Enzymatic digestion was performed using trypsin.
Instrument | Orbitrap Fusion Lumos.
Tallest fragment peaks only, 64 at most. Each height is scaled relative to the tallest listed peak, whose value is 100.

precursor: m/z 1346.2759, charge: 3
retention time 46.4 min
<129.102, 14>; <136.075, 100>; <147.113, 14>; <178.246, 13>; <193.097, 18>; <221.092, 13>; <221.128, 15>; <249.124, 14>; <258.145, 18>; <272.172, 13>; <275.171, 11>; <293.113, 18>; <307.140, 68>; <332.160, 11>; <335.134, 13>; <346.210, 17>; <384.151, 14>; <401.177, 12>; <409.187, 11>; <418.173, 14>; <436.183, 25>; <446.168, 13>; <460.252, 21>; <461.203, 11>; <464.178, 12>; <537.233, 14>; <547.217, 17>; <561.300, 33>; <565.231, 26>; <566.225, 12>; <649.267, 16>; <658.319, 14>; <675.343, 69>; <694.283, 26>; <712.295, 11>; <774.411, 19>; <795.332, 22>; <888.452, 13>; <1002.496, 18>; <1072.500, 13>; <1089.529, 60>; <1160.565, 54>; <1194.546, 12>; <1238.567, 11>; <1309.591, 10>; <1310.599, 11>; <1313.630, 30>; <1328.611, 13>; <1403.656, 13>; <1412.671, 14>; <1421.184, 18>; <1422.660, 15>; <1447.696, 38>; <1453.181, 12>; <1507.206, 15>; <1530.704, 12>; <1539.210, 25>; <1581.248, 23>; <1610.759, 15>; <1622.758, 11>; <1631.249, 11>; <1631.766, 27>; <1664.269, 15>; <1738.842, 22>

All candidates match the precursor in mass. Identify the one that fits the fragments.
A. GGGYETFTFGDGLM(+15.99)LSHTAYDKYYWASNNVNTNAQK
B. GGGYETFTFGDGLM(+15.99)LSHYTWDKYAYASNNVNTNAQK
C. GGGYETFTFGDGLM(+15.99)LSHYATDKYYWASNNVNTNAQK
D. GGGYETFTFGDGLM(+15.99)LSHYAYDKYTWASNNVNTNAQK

Choice D, GGGYETFTFGDGLM(+15.99)LSHYAYDKYTWASNNVNTNAQK.

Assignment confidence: very high, 99%
Annotated peaks:
y1	147.113
y2	275.171
y3	346.210
y4	460.252
y5	561.300
y6	675.343
y7	774.411
y8	888.452
y9	1002.496
y10	1089.529
y11	1160.565
y13	1447.696
y14	1610.759
y15	1738.842
y20^2+	1194.546
y25^2+	1453.181
y27^2+	1539.210
b4	335.134
b5	464.178
b6	565.231
b7	712.295
y1-18	129.102
y2-17	258.145
y6-17	658.319
y10-17	1072.500
y25-64^2+	1421.184
y27-64^2+	1507.206
y27-17^2+	1530.704
b5-18	446.168
b6-18	547.217
b7-18	694.283
b8-18	795.332
a4	307.140
a5	436.183
a6	537.233
internal GY-28	193.097
internal GY	221.092
internal TF-28	221.128
internal TF	249.124
internal YE	293.113
internal NTNA	401.177
imm. Y	136.075